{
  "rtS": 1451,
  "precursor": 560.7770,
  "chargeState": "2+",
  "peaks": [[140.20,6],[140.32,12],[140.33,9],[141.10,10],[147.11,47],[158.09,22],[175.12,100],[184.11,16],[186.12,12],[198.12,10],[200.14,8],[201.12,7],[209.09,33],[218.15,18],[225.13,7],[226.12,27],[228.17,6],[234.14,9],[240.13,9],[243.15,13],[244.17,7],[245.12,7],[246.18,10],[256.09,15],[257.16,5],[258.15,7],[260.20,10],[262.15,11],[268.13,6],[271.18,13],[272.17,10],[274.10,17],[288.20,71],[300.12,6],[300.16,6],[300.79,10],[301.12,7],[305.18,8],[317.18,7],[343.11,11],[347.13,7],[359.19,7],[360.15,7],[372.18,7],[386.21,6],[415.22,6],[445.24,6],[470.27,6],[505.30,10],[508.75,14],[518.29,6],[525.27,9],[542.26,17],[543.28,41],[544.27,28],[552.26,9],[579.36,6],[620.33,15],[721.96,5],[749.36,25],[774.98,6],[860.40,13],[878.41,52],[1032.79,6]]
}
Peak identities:
* 147.11 = y_1 +K
* 218.15 = y_2 +A
* 305.18 = y_3 +S
* 505.30 = y_5 +LS
* 620.33 = y_6 +D
* 749.36 = y_7 +E
* 878.41 = y_8 +E
* 243.15 = b_2 +NK
* 372.18 = b_3 +E
* 200.14 = y_2-H2O
* 201.12 = y_2-NH3
* 860.40 = y_8-H2O
* 225.13 = b_2-H2O
* 226.12 = b_2-NH3
* 300.12 = b_5-NH3++
* 552.26 = p-NH3++
* 359.19 = internal LSSA
Proposed peptides:
  NKEEDLSSAK	99%
Elemental formula: C45H77N13O20; Calculated monoisotopic mass: 1119.5408 Da; Share of listed intensity explained: 30%; Bond coverage: 7 of 9; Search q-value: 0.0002; Measured neutral mass: 1119.539 Da; Order not shown by the fragments: N1-K2, L6-S7

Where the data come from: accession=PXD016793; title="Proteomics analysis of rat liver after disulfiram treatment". The sample is from Rattus norvegicus. Recorded for this sample: strain: Sprague-Dawley; material: liver; treatment: disulfiram; dose: 100 mg/kg body weight; medium: standard diet; time: 12 weeks. The protease here was trypsin. Spectra from Q Exactive, fragmentation method HCD.